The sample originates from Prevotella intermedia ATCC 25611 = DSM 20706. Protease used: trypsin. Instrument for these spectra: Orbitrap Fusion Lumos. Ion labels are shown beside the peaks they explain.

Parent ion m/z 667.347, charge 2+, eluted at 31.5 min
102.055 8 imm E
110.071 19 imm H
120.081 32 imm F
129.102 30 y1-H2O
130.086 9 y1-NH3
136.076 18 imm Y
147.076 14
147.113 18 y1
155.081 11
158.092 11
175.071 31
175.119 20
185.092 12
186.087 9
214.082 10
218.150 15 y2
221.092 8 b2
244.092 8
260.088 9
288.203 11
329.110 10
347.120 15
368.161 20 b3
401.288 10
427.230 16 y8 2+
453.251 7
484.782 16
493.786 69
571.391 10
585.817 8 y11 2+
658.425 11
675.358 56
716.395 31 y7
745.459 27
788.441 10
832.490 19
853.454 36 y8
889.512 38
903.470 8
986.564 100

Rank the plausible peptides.
1. YGFIHGALQEAK	very strong, 99%

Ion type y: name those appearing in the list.
y1, y2, y7, y8 and y11.